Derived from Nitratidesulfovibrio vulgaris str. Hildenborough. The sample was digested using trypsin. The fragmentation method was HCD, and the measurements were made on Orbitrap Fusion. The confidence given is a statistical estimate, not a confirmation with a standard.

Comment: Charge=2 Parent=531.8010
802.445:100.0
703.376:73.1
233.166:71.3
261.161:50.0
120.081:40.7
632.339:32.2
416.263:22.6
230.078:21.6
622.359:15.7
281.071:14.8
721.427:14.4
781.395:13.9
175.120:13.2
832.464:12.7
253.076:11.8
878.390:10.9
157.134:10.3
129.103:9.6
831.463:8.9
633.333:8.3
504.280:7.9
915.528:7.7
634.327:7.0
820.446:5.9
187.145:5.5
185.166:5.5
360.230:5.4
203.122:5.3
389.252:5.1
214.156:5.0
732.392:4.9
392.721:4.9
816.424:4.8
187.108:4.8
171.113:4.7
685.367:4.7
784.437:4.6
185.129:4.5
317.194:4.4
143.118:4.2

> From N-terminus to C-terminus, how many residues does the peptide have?
10 residues.

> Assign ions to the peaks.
{"120.08": "imm. F", "143.12": "int VA-CO", "171.11": "int VA", "175.12": "y1", "233.17": "a2", "261.16": "b2", "317.19": "y3", "360.23": "b3", "392.72": "y8-H2O++", "416.26": "y4", "632.34": "y6", "685.37": "y7-H2O", "703.38": "y7", "784.44": "y8-H2O", "802.45": "y8", "915.53": "y9"}

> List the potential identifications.
FLVATDVAAR, probability 0.99